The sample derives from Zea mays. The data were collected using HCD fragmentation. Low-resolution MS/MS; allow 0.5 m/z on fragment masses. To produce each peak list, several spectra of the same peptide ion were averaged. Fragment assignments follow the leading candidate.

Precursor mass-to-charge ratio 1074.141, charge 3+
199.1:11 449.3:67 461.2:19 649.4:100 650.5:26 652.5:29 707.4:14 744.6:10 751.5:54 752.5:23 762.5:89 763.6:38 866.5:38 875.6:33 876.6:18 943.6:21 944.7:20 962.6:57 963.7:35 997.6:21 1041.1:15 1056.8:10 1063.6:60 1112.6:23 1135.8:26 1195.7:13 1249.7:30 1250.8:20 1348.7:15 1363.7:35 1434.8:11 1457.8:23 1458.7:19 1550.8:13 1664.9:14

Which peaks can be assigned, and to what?
mz,ion
449.3,y4
649.4,y6 +AE
762.5,y7 +I
875.6,y8 +I
962.6,y9 +S
1063.6,y10 +T
1249.7,y12 +DA
1363.7,y13 +N
1434.8,y14 +A
1664.9,y16 +DD
652.5,b6
751.5,b7 +V
866.5,b8 +D
997.6,b9 +M
1457.8,b13
744.6,y7-H2O
1195.7,b11-H2O
1112.6,b10 or y21++
650.5,y6 isotope
752.5,b7 isotope
763.6,y7 isotope
876.6,y8 isotope
963.7,y9 isotope
1250.8,y12 isotope
1458.7,b13 isotope

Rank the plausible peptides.
GHSIQEVDMDTEDVDDANDATSIIAESSQK
Confidence: very high
Not ruled out: none in contention